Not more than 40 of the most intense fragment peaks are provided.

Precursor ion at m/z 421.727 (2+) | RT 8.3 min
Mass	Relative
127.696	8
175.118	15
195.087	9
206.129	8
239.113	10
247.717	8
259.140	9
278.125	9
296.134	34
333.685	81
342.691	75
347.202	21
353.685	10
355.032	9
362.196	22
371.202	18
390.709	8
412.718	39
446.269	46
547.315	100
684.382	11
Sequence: TGHTVATR (very high)
PTMs: none | Molecular formula: C34H59N13O12 | Share of listed intensity explained: 91% | Backbone bonds with an ion: 6 of 7 | From protein: Large ribosomal subunit protein eL33 (rpl-35A, P49180) | Position in protein: 73-80 | Protein's organism: Caenorhabditis elegans | Observed mass: 841.439 Da | Residues whose order the peaks leave open: A6-T7
Marked peaks: 175.12 y1; 347.20 y3; 446.27 y4; 547.32 y5; 684.38 y6; 342.69 y6++; 371.20 y7++; 296.13 b3; 259.14 y2-NH3; 333.69 y6-H2O++; 362.20 y7-H2O++; 278.13 b3-H2O; 412.72 prec-H2O++; 195.09 internal GH; 239.11 internal HT

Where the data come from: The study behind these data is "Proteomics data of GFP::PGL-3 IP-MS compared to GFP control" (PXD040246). Sample organism: Caenorhabditis elegans. Experimental condition: material: embryos; treatment: heat stress (26 °C); extract: GFP-Trap immunoprecipitation. Digest: trypsin. These are HCD spectra acquired on Orbitrap Exploris 480.